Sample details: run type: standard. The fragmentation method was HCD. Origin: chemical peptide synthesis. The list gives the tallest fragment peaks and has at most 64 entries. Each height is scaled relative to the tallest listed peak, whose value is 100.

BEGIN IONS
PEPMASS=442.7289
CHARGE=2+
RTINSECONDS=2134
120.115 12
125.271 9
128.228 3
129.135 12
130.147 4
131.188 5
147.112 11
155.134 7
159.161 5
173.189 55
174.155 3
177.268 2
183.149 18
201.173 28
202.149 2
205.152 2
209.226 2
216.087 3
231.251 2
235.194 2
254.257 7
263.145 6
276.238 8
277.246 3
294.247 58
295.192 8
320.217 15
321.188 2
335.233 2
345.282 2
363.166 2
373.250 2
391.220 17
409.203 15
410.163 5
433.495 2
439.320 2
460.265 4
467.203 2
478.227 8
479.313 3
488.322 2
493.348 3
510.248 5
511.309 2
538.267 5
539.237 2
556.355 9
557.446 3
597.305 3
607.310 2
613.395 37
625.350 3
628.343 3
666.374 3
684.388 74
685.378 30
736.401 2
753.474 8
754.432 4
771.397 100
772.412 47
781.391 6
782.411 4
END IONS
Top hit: LSAGFDFK (moderate)
Measured neutral mass: 883.443 Da
Peak labels: 409.203 [y3], 147.112 [y1], 538.267 [y4-H2O]